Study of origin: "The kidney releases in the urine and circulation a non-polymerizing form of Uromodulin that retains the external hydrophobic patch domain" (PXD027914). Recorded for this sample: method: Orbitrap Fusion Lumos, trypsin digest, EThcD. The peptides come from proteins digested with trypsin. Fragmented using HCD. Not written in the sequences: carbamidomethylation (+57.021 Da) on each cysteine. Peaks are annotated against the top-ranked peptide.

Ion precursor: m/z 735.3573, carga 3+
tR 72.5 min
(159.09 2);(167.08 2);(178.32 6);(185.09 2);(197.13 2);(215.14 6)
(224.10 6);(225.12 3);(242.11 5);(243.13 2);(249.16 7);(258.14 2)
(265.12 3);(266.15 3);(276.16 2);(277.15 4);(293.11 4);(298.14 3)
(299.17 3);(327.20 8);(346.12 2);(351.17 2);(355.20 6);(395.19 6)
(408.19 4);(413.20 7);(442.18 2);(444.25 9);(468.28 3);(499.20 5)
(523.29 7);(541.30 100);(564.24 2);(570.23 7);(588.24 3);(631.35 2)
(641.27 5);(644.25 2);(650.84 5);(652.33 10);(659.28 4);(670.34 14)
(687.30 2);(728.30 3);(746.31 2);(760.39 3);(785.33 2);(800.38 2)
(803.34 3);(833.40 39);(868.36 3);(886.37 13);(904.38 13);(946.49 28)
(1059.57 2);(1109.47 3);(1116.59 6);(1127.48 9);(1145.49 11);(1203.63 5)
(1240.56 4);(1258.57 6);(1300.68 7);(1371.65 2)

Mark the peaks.
mz,ion
276.16,y2+ +EK
444.25,y4+ +PA
541.30,y5+ +P
670.34,y6+ +E
833.40,y7+ +Y
946.49,y8+ +L
1059.57,y9+ +I
1116.59,y10+ +G
1203.63,y11+ +S
1300.68,y12+ +P
650.84,y12++
243.13,b2+ +EL
588.24,b6+
659.28,b7+ +A
746.31,b8+ +S
803.34,b9+ +G
904.38,b10+ +T
1145.49,b13+ +PSG
1258.57,b14+ +I
1371.65,b15+ +L
258.14,y2-H2O+
523.29,y5-H2O+
652.33,y6-H2O+
225.12,b2-H2O+
442.18,b4-H2O+
499.20,b5-H2O+
570.23,b6-H2O+
641.27,b7-H2O+
728.30,b8-H2O+
785.33,b9-H2O+
886.37,b10-H2O+
1127.48,b13-H2O+
1240.56,b14-H2O+
215.14,a2+
167.08,int. PS-H2O
185.09,int. PS
224.10,int. PSG-H2O
242.11,int. PSG
249.16,int. LY-CO
265.12,int. YE-CO
266.15,int. PPA
277.15,int. LY
293.11,int. YE
298.14,int. PAE
346.12,int. GCGA
355.20,int. PSGI
395.19,int. EPPA
468.28,int. PSGIL
631.35,int. PSGILY

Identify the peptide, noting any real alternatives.
ELGCGAASGTPSGILYEPPAEK (99%)

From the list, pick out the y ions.
y2, y4, y5, y6, y7, y8, y9, y10, y11 and y12.

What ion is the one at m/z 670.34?
It is y6+ at m/z 670.34: the last 6 residues (EPPAEK), charge 1+.

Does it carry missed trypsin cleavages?
None present.

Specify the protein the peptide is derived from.
CD5 antigen-like (CD5L, O43866), residues 64 to 85.